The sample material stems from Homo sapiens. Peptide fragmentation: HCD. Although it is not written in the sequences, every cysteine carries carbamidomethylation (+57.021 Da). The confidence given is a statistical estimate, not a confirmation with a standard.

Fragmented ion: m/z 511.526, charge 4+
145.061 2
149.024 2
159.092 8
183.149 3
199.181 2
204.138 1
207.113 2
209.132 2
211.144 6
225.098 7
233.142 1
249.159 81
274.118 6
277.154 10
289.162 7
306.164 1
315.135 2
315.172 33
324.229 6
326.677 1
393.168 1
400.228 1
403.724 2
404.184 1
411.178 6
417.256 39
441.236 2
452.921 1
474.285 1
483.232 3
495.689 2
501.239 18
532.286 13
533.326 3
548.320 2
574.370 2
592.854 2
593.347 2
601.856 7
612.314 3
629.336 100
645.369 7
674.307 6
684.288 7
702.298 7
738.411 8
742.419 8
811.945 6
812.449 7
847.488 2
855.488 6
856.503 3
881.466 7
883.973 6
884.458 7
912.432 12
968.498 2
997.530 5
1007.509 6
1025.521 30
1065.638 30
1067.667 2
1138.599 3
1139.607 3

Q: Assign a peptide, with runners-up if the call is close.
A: YIGSFWSHPLLIPDNRK
Reliability: 99%

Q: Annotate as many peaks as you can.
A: y5 = 629.336 | a2 = 249.159 | y3 = 417.256 | y5(2+) = 315.172 | y9 = 1065.638 | y4 = 532.286 | b2 = 277.154 | y6 = 742.419 | imm(W) = 159.092 | y12(2+) = 738.411 | y11(2+) = 645.369 | y13(2+) M+1 = 812.449 | y10(2+) = 601.856 | internal SH = 225.098 | internal PLL = 324.229 | internal PL = 211.144 | y15(2+) = 883.973 | internal WS = 274.118 | internal WSH = 411.178 | y13(2+) = 811.945 | internal PDNR = 483.232 | internal PL-CO = 183.149 | y9(2+) = 533.326 | y5-NH3 = 612.314 | y10-NH3(2+) = 593.347 | internal GS = 145.061 | y10-H2O(2+) = 592.854 | y3(2+) = 209.132 | y3-NH3 = 400.228 | y5-H2O(2+) = 306.164 | internal WSH-H2O = 393.168